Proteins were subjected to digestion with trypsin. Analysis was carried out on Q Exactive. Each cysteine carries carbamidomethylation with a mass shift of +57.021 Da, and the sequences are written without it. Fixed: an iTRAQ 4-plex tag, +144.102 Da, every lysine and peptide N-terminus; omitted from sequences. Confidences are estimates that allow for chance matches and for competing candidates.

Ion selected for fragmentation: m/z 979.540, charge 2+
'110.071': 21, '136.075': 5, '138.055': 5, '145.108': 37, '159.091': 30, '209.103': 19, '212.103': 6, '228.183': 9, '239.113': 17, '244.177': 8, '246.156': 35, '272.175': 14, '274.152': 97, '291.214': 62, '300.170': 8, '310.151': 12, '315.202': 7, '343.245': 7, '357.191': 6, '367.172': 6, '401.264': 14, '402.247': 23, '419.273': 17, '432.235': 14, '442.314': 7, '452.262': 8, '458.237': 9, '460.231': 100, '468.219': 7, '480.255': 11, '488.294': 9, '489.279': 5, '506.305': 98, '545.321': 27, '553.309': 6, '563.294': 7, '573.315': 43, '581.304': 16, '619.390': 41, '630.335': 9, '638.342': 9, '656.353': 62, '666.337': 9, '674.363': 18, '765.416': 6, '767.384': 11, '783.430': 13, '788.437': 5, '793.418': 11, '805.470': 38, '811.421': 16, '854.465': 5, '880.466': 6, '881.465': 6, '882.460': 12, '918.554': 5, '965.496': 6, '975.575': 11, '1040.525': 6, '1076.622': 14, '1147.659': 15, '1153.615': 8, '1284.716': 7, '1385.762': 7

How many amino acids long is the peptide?
Residue count: 14.

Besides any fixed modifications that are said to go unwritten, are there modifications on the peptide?
Modifications to report: none.

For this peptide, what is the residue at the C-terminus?
K (lysine).

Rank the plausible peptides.
EWITHATGIWISQK (prob. 99%)

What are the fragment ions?
110.071 H immonium, 145.108 tag ion, 159.091 W immonium, 209.103 HA internal, 239.113 TH internal, 246.156 a1, 272.175 WI-CO internal, 274.152 b1, 291.214 y1, 300.170 WI internal, 310.151 THA internal, 357.191 GIW internal, 367.172 HATG internal, 401.264 y2-H2O, 402.247 y2-NH3, 419.273 y2, 432.235 a2, 458.237 TGIW internal, 460.231 b2, 488.294 y7++, 489.279 y3-NH3, 506.305 y3, 545.321 a3, 573.315 b3, 619.390 y4, 656.353 b4-H2O, 674.363 b4, 783.430 a5, 788.437 y5-NH3, 793.418 b5-H2O, 805.470 y5, 811.421 b5, 854.465 a6, 882.460 b6, 918.554 y6, 965.496 b7-H2O, 975.575 y7, 1040.525 b8, 1076.622 y8, 1147.659 y9, 1153.615 b9, 1284.716 y10, 1385.762 y11

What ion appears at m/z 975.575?
The annotation at m/z 975.575 is y7, which stands for the last 7 residues (GIWISQK), charge 1+.

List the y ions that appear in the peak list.
y1, y2, y3, y4, y5, y6, y7, y8, y9, y10 and y11.

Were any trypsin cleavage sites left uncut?
The peptide contains none.